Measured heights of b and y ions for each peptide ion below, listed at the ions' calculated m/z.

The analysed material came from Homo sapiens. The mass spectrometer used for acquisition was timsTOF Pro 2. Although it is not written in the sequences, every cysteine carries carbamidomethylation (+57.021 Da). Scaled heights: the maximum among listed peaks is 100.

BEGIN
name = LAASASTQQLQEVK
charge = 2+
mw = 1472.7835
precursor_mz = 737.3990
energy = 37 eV
#,mz,Relative,assignment
1,246.181,33,y2
2,343.198,32,b4
3,375.224,30,y3
4,414.235,39,b5
5,501.267,22,b6
6,503.282,84,y4
7,616.366,30,y5
8,730.373,100,b8
9,744.425,36,y6
10,858.432,34,b9
11,872.484,35,y7
12,973.531,21,y8
13,1060.563,37,y9
14,1131.600,7,y10
15,1218.632,30,y11
16,1289.670,15,y12
END

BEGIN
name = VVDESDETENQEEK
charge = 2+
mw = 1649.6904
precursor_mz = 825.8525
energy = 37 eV
#,mz,Relative,assignment
1,314.171,56,b3
2,405.198,77,y3
3,443.214,100,b4
4,530.246,79,b5
5,647.299,41,y5
6,774.315,82,b7
7,776.342,90,y6
8,877.390,60,y7
9,1006.432,80,y8
10,1121.459,69,y9
11,1452.561,69,y12
END

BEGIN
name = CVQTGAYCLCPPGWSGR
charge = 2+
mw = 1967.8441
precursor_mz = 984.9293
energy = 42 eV
#,mz,Relative,assignment
1,319.172,53,y3
2,388.165,16,b3
3,489.213,36,b4
4,505.252,33,y4
5,546.234,18,b5
6,562.273,32,y5
7,617.271,29,b6
8,659.326,10,y6
9,756.379,100,y7
10,780.335,29,b7
11,916.409,20,y8
12,940.365,17,b8
13,1029.493,28,y9
14,1053.449,20,b9
15,1189.524,23,y10
16,1213.480,24,b10
17,1352.587,13,y11
18,1423.625,16,y12
19,1480.646,20,y13
END

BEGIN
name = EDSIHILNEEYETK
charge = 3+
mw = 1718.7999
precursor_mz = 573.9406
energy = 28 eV
#,mz,Relative,assignment
1,245.077,59,b2
2,248.160,95,y2
3,377.203,50,y3
4,540.266,100,y4
5,582.252,26,b5
6,638.314,68,y10 2+
7,669.309,43,y5
8,694.856,55,y11 2+
9,695.336,43,b6
10,738.372,45,y12 2+
11,795.886,58,y13 2+
12,798.352,94,y6
13,912.395,31,y7
14,1025.479,4,y8
END

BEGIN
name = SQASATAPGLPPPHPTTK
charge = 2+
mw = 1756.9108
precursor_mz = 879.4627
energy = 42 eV
#,mz,Relative,assignment
1,349.208,65,y3
2,445.204,82,b5
3,446.261,86,y4
4,546.252,37,b6
5,617.289,61,b7
6,680.373,83,y6
7,777.425,65,y7
8,874.478,100,y8
9,884.447,61,b10
10,1044.584,89,y10
11,1141.636,50,y11
12,1212.674,49,y12
13,1313.721,56,y13
14,1471.790,49,y15
END